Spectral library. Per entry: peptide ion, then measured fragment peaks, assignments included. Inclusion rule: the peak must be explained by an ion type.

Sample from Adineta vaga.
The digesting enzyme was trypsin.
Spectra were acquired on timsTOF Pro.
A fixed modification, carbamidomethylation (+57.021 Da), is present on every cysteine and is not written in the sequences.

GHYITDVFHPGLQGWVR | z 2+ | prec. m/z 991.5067
358.151 42 b3
471.231 16 b4
554.271 5 b5-18
645.346 7 y5
687.313 40 b6
758.427 7 y6
786.376 48 b7
812.930 32 y14^2
894.465 15 y15^2
895.472 37 y8-17
905.454 5 a8
912.506 100 y8
933.451 17 b8
982.496 9 precursor-18^2
1049.563 18 y9
1070.508 32 b9
1196.632 13 y10
1410.734 7 y12
1511.783 10 y13
Confidence: 99%

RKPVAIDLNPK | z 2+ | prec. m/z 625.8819
244.165 38 y2
341.187 7 y3-17
341.200 6 y6-18^2
390.742 10 b7^2
454.257 4 y4-17
471.296 35 y4
504.299 7 b9^2
524.370 5 a5
547.836 4 y10^2
552.362 10 b5
586.320 6 y5
617.374 35 precursor-17^2
762.462 5 b7-18
780.474 100 b7
893.561 32 b8
966.554 5 y9
990.576 12 b9-17
1007.599 74 b9
1008.600 76 b9 iso1
1094.654 5 y10
Confidence: 99%

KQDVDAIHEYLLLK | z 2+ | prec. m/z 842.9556
257.158 12 b2
373.284 11 y3
471.258 37 b4
486.367 18 y4
518.758 11 b9^2
586.285 37 b5
600.293 34 b10^2
649.429 21 y5
656.838 21 b11^2
657.332 61 b6
713.371 73 b12^2
769.910 28 b13^2
770.412 100 b7
778.919 42 y13^2
833.966 24 precursor-18^2
834.451 95 precursor-17^2
907.455 12 b8
915.530 37 y7
Confidence: 90%

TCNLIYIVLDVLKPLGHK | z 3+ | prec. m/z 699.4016
262.087 13 b2
275.083 11 internal-CN
277.154 9 internal-IY
341.196 16 y3
341.219 8 internal-NLI
376.131 48 b3
376.223 12 internal-YIV
388.166 7 internal-CNL
390.242 23 internal-LIY
472.192 7 b4-17
489.210 44 b4
489.307 7 internal-IYIV
503.811 17 y9^2
551.329 74 y5
560.346 17 y10^2
560.847 22 y10^2 iso1
585.268 6 b5-17
602.295 24 b5
609.882 30 y11^2
610.383 39 y11^2 iso1
666.425 51 y12^2
679.423 70 y6
739.448 8 y13-17^2
747.959 100 y13^2
765.362 15 b6
792.510 43 y7
804.501 42 y14^2
805.001 70 y14^2 iso1
878.445 10 b7
891.583 18 y8
918.063 27 y16^2
977.498 6 b8
988.576 7 y9-18
1006.604 49 y9
1119.687 24 y10
1120.691 26 y10 iso1
1218.745 19 y11
Confidence: 99%